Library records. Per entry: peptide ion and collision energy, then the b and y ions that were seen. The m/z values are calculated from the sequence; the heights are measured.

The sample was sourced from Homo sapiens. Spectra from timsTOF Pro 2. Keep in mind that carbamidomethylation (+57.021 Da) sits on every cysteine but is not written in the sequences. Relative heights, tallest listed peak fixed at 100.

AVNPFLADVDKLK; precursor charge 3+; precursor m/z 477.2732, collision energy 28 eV
285.156 <84> <b3>
388.292 <73> <y3>
394.729 <99> <y7++>
503.319 <66> <y4>
529.277 <75> <b5>
573.332 <100> <y10++>
788.451 <67> <y7>
901.535 <82> <y8>
1048.604 <38> <y9>
1145.656 <37> <y10>

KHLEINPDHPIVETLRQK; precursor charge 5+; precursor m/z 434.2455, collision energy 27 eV
266.161 <29> <b2>
272.682 <7> <y4++>
275.171 <11> <y2>
311.190 <19> <b5++>
323.206 <30> <y5++>
368.211 <17> <b6++>
379.245 <41> <b3>
387.727 <28> <y6++>
431.272 <43> <y3>
437.261 <49> <y7++>
474.251 <13> <b8++>
493.803 <14> <y8++>
508.288 <82> <b4>
542.330 <68> <y9++>
542.780 <29> <b9++>
544.357 <44> <y4>
591.307 <16> <b10++>
610.859 <43> <y10++>
621.372 <30> <b5>
645.404 <82> <y5>
647.849 <19> <b11++>
668.373 <17> <y11++>
716.899 <12> <y12++>
735.415 <13> <b6>
773.920 <20> <y13++>
774.447 <100> <y6>
812.428 <11> <b14++>
830.462 <11> <y14++>
832.468 <16> <b7>
873.515 <86> <y7>
947.495 <15> <b8>
986.599 <22> <y8>
1083.652 <37> <y9>
1084.553 <5> <b9>
1220.711 <5> <y10>

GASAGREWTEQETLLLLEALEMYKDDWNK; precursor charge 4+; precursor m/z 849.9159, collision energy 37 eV
447.235 <24> <y3>
458.717 <53> <b9++>
523.239 <24> <b10++>
550.247 <52> <y8++>
562.262 <9> <y4>
587.268 <93> <b11++>
614.769 <36> <y9++>
629.300 <48> <b7>
651.789 <23> <b12++>
671.311 <46> <y10++>
702.313 <100> <b13++>
758.855 <39> <b14++>
771.351 <38> <y12++>
805.384 <10> <y6>
815.379 <31> <b8>
815.397 <57> <b15++>
827.893 <57> <y13++>
871.939 <44> <b16++>
884.435 <94> <y14++>
916.427 <40> <b9>
940.977 <57> <y15++>
968.447 <29> <y7>
997.519 <32> <y16++>
1045.470 <18> <b10>
1048.043 <91> <y17++>
1112.564 <33> <y18++>
1176.593 <57> <y19++>
1228.530 <5> <y9>
1241.115 <9> <y20++>
1291.638 <36> <y21++>
1412.651 <22> <y11>
1541.694 <16> <y12>